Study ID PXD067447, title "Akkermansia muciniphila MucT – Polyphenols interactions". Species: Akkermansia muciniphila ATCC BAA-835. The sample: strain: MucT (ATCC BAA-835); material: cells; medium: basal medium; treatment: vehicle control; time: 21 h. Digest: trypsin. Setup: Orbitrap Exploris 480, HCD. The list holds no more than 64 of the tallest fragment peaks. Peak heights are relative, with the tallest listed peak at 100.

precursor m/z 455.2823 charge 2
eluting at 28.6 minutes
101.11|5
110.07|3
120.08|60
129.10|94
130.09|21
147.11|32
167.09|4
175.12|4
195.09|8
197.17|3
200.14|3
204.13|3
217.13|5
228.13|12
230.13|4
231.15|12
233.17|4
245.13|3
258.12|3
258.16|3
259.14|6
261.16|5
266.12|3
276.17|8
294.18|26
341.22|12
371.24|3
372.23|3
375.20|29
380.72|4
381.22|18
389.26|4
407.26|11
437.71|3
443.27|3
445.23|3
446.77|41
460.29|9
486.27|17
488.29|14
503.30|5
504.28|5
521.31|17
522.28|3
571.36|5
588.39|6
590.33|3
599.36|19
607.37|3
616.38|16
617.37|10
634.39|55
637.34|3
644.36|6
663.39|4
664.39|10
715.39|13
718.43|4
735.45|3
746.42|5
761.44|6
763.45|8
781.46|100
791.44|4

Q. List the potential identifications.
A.
#1 KFLNLFK [99%]

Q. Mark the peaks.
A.
- a1, 101.11
- immonium F, 120.08
- y1-H2O, 129.10
- y1-NH3, 130.09
- y1, 147.11
- int. LN-CO, 200.14
- int. LN, 228.13
- b2-H2O, 258.16
- b2-NH3, 259.14
- y4^2+, 261.16
- b2, 276.17
- y2, 294.18
- int. LNL, 341.22
- b3-H2O, 371.24
- b3-NH3, 372.23
- int. FLN, 375.20
- b3, 389.26
- y3, 407.26
- precursor-NH3^2+, 446.77
- b4-NH3, 486.27
- int. FLNL, 488.29
- b4, 503.30
- y4-NH3, 504.28
- y4, 521.31
- a5, 588.39
- b5-NH3, 599.36
- b5, 616.38
- y5-NH3, 617.37
- y5, 634.39
- a6, 735.45
- b6-NH3, 746.42
- b6, 763.45
- y6, 781.46

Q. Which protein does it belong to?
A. Multifunctional fusion protein (secD, B2UL50), residues 478 to 484; the same sequence is also encoded elsewhere (other genes: 1).

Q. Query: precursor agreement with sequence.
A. Since the calculated m/z is 455.2815, the error works out to +1.8 ppm.

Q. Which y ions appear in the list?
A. y1, y2, y3, y4, y5 and y6.